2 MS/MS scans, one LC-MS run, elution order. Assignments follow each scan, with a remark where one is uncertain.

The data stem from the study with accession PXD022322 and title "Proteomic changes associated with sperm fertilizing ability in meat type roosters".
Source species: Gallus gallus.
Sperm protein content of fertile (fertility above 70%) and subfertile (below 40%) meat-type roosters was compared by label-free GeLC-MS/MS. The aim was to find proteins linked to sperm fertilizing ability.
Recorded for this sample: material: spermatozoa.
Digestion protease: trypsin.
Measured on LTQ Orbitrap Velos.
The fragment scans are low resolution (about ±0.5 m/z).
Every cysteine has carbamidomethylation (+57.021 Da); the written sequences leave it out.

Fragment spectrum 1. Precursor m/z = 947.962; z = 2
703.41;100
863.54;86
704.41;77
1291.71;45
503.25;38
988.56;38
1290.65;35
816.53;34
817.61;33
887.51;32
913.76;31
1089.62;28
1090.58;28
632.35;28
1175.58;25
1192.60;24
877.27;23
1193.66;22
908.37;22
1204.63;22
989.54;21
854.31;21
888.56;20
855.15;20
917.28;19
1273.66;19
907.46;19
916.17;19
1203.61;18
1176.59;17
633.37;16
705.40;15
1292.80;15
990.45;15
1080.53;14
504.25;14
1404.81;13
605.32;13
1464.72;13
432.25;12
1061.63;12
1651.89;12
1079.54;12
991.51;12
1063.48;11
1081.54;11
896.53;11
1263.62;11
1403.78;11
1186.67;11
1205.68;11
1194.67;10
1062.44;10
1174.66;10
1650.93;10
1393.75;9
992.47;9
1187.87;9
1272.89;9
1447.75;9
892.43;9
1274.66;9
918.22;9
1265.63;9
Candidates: not identified

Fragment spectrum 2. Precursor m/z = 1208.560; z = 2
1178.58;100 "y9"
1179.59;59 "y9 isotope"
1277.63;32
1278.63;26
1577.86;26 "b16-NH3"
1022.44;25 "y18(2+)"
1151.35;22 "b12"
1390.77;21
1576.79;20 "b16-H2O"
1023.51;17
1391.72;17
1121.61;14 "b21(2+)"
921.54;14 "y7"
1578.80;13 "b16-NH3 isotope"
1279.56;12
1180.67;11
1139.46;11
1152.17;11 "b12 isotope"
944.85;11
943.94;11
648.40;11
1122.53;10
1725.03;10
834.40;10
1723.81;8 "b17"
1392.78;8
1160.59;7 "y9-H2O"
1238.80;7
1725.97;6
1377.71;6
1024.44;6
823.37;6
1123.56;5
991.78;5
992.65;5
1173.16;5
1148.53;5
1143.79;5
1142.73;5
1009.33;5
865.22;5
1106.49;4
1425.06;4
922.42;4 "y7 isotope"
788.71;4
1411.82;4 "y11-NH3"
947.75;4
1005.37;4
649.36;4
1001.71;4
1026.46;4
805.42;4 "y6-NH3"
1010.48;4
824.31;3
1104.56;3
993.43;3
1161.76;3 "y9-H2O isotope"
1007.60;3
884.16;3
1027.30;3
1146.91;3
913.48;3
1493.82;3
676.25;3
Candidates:
1. GDSLGAPTGMTYSEQVEAYRQR, probability 60%